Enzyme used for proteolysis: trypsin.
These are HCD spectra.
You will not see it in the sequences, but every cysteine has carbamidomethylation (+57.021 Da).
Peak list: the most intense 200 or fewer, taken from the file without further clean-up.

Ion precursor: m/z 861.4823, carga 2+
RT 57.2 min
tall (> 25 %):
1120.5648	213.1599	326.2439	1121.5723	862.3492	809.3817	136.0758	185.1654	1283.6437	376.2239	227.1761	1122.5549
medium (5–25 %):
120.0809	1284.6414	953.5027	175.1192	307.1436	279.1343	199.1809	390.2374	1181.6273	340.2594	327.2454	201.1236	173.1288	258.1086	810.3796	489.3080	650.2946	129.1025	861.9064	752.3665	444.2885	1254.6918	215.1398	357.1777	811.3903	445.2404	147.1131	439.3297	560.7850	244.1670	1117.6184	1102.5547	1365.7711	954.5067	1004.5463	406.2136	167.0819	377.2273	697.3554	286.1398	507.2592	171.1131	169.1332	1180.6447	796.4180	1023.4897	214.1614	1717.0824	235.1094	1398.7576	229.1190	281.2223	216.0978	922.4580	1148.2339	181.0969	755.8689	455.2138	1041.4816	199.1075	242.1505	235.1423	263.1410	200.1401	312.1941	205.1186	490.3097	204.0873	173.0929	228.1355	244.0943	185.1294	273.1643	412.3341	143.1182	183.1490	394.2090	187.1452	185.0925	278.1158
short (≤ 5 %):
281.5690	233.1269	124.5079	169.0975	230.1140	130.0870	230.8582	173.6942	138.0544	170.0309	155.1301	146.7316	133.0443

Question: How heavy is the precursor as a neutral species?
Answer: The neutral mass is 1720.950 Da, from (m/z − 1.00728) × 2.

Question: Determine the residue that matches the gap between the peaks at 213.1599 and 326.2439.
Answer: The residue mass of leucine or isoleucine (L/I) is 113.0841, which matches the gap of 113.0840.

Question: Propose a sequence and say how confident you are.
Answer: VLLLYPTIGSGTTVCK
Probability: 99%

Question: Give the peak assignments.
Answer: 147.11 [y1 +K]; 307.14 [y2 +C]; 406.21 [y3 +V]; 507.26 [y4 +T]; 752.37 [y7 +SGT]; 809.38 [y8 +G]; 922.46 [y9 +I]; 1120.56 [y11 +PT]; 560.79 [y11(2+)]; 1283.64 [y12 +Y]; 213.16 [b2 +VL]; 326.24 [b3 +L]; 439.33 [b4 +L]; 129.10 [y1-H2O]; 130.09 [y1-NH3]; 1102.55 [y11-H2O]; 185.17 [a2]; 143.12 [IG-CO internal]; 171.11 [IG internal]; 173.13 [TV-CO internal]; 181.10 [PT-H2O internal]; 187.15 [TI-CO internal]; 199.11 [PT internal]; 199.18 [LL-CO internal]; 201.12 [TV internal]; 215.14 [TI internal]; 227.18 [LL internal]; 312.19 [PTI internal]; 340.26 [LLL internal]; 390.24 [LLY internal]; 133.04 [imm(C(cam))]; 136.08 [imm(Y)]; 214.16 [b2+i]; 327.25 [b3+i]; 810.38 [y8+i]; 811.39 [y8+2i]; 1121.57 [y11+i]; 1284.64 [y12+i]

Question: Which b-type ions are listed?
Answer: b2, b3 and b4.